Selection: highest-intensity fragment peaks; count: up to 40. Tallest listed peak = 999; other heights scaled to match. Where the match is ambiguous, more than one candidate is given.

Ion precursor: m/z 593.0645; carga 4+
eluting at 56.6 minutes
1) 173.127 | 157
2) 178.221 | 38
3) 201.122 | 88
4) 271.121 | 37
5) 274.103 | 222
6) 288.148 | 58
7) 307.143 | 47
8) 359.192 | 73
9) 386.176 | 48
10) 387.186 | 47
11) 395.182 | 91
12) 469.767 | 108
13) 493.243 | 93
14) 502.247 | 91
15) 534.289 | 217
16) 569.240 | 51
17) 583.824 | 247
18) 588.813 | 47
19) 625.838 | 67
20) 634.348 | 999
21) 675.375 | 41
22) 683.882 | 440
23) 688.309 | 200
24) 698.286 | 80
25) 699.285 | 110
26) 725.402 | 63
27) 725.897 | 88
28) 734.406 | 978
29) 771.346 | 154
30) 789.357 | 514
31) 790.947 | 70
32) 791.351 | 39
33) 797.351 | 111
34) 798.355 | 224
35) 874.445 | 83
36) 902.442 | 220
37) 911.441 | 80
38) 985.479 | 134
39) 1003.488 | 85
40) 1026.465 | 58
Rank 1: MRPSTDTITVTVENSHGLRVR (confidence 0.90)
Modified residues: none; Chemical formula: C98H169N33O33S; Bonds covered: 9 of 20
Interpreted peaks: y8++ = 469.767, y9++ = 534.289, y10++ = 583.824, y11++ = 634.348, y12++ = 683.882, y13++ = 734.406, y14++ = 790.947, b2+ = 288.148, b6+ = 688.309, b7+ = 789.357, b7++ = 395.182, b8+ = 902.442, b9+ = 1003.488, b9++ = 502.247, y11-NH3++ = 625.838, y12-NH3++ = 675.375, y13-H2O++ = 725.402, y13-NH3++ = 725.897, b2-NH3+ = 271.121, b7-H2O+ = 771.346, b7-H2O++ = 386.176, b9-H2O+ = 985.479, b9-H2O++ = 493.243, a8+ = 874.445, parent-NH3++++ = 588.813, internal-TV-CO = 173.127, internal-TV = 201.122
Likely co-fragmented peptide: TGDIVEFDC[Carbamidomethyl]K (2+, m/z 592.27): b3+ = 274.103, y2+ = 307.143, b4+ = 387.186, y4+ = 569.240, y5+ = 698.286, y6+ = 797.351

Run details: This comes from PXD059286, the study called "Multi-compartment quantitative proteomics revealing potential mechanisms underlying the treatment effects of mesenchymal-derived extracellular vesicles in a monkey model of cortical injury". Organism of origin: Macaca mulatta. Sample conditions: material: depleted plasma; health: cortical injury of primary motor cortex; time: 14 days after injury (before second infusion). Proteins were digested with trypsin. Precursors were fragmented using HCD; instrument: Orbitrap Fusion Lumos.